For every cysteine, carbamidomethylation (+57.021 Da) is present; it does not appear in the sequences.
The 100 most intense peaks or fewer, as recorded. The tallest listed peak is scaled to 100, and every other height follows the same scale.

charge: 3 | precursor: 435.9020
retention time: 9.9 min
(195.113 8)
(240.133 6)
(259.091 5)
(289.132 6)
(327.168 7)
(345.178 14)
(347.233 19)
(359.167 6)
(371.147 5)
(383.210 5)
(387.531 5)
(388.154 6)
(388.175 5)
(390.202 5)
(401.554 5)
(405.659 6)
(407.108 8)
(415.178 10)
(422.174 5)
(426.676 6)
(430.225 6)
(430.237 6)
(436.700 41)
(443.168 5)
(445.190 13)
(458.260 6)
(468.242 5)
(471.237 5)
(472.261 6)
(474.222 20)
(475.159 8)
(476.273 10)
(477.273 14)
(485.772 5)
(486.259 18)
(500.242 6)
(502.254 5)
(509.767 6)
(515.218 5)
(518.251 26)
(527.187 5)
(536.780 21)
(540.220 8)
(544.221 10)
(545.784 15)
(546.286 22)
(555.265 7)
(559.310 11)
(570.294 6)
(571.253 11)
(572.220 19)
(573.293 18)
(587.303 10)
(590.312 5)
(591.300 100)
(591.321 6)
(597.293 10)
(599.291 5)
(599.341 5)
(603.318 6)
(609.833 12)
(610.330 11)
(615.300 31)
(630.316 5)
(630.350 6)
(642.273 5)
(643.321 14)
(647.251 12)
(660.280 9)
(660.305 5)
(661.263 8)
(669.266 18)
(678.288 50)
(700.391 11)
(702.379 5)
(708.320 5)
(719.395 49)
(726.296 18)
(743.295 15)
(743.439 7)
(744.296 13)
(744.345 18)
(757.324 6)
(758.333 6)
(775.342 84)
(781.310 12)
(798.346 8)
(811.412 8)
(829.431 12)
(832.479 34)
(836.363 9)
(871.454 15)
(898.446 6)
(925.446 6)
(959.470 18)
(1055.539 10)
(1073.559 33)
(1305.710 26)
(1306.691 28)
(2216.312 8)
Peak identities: 347.23 is y3+, 476.27 is y4+, 591.30 is y5+, 719.40 is y6+, 832.48 is y7+, 545.78 is y9++, 609.83 is y10++, 345.18 is b3+, 474.22 is b4+, 587.30 is b5+, 959.47 is b8+, 536.78 is b9++, 458.26 is y4-H2O+, 573.29 is y5-H2O+, 472.26 is y8-H2O++, 327.17 is b3-H2O+, 471.24 is b8-H2O++, 1055.54 is b9-NH3+, 559.31 is a5+, 430.23 is p-NH3+++, 486.26 is int. EIKD, 610.33 is y10++ iso1
Suggested sequence: SKEEIKDELSK
P(correct): 99%
Modifications: none; Theoretical neutral mass: 1304.6824 Da; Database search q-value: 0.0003; Precursor neutral mass: 1304.684 Da; Residues the ladder does not order: S10-K11

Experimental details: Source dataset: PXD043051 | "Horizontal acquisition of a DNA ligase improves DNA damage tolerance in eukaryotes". Sample from Adineta vaga. Conditions of this sample: material: whole animal soluble protein extract. enzyme=trypsin. Spectrometer: timsTOF Pro.